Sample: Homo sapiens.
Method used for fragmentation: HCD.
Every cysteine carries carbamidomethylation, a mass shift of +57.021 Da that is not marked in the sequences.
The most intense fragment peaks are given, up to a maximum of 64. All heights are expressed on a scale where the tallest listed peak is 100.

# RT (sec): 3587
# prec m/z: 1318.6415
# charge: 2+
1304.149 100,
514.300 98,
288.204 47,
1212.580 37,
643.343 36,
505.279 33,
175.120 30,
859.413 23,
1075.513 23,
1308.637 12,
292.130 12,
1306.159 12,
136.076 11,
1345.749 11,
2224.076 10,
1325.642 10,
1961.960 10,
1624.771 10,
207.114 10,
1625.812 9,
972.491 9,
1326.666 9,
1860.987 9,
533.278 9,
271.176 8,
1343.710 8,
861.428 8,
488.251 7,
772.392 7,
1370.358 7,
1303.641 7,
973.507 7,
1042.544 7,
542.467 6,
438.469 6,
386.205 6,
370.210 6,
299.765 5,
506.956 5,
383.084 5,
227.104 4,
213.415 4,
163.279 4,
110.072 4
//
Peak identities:
ion	m/z
y1	175.120
y2	288.204
y4	514.300
y5	643.343
y6	772.392
y7	859.413
y8	972.491
y13	1624.771
y2-NH3	271.176
int EP	227.104
immonium H	110.072
immonium Y	136.076
Peptide: [Carbamyl]-YGAGLLSSYGELLHCLSEEPEIR
Estimated probability: 90%
Modified residues: carbamylation on the N-terminus
Molecular formula: C115H178N30O39S
Theoretical neutral mass: 2635.2588 Da
Matched intensity: 41%
Bond coverage: 8 of 22
Taxon: Homo sapiens
Order not fixed by the main ion series: Y1-G10, E11-C15, P20-E21